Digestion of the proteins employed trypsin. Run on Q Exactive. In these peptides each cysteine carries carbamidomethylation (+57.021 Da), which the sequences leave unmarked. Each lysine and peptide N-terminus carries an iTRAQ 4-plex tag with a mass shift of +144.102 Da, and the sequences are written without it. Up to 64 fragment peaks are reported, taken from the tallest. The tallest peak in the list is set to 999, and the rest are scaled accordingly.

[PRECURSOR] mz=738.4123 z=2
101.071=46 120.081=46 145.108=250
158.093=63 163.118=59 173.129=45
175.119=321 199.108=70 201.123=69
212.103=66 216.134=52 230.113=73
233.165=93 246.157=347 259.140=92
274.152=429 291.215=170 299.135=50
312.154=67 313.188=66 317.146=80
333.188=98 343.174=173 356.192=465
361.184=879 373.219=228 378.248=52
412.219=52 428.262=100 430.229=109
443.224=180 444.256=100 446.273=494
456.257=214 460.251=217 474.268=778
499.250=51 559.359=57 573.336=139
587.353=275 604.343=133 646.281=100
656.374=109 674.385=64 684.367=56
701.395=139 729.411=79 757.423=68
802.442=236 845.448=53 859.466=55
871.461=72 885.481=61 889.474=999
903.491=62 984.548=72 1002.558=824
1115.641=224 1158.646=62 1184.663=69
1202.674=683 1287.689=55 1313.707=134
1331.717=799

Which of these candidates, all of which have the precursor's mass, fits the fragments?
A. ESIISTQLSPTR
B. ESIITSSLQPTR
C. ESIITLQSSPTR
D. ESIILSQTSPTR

Final answer: A, ESIISTQLSPTR. Count of matched b and y ions: 16 for A, 11 for B, 11 for C and 11 for D.

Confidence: 99%
Fragment matches: 175.119 = y1 | 373.219 = y3 | 460.251 = y4 | 573.336 = y5 | 701.395 = y6 | 802.442 = y7 | 889.474 = y8 | 1002.558 = y9 | 1115.641 = y10 | 1202.674 = y11 | 274.152 = b1 | 361.184 = b2 | 474.268 = b3 | 587.353 = b4 | 674.385 = b5 | 903.491 = b7 | 158.093 = y1-NH3 | 259.140 = y2-NH3 | 356.192 = y3-NH3 | 443.224 = y4-NH3 | 684.367 = y6-NH3 | 871.461 = y8-H2O | 984.548 = y9-H2O | 1184.663 = y11-H2O | 343.174 = b2-H2O | 456.257 = b3-H2O | 656.374 = b5-H2O | 757.423 = b6-H2O | 885.481 = b7-H2O | 246.157 = a1 | 333.188 = a2 | 446.273 = a3 | 559.359 = a4 | 729.411 = precursor-H2O++ | 173.129 = int(SI-CO) | 199.108 = int(PT) | 201.123 = int(SI) | 212.103 = int(TQ-H2O) | 230.113 = int(TQ) | 299.135 = int(STQ-H2O) | 317.146 = int(STQ) | 430.229 = int(ISTQ) | 101.071 = Imm-Q | 145.108 = cleaved tag